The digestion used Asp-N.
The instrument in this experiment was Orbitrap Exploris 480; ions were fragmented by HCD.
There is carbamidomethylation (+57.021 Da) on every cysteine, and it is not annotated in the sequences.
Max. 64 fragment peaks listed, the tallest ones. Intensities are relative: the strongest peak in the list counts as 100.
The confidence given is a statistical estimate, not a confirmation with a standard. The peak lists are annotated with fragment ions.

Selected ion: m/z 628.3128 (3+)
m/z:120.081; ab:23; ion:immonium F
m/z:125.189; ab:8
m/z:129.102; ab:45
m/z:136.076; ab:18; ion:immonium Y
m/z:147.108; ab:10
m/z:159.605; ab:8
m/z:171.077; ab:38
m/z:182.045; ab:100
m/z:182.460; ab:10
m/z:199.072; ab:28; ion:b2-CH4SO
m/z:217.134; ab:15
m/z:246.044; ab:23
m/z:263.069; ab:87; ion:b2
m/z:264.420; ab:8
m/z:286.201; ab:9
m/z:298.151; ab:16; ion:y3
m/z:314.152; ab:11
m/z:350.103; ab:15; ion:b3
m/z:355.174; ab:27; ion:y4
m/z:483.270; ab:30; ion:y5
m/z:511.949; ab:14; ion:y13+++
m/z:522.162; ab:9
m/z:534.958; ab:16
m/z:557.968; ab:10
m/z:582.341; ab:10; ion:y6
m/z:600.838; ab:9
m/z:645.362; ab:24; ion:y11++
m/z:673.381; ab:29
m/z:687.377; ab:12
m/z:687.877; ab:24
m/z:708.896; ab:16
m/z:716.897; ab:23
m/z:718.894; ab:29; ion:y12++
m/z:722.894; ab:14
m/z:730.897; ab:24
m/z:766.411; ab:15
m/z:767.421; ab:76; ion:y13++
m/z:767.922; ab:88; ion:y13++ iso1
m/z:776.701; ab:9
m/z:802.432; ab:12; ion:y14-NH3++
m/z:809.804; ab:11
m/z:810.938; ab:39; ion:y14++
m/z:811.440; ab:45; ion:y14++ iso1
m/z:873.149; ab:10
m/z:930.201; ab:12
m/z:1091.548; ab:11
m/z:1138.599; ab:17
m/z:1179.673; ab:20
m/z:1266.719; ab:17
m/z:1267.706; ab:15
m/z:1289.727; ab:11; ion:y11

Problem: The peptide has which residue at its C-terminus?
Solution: Alanine, symbol A.

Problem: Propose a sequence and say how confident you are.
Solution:
* DM[Oxidation]SPFFLRQYVKGHAA - 0.99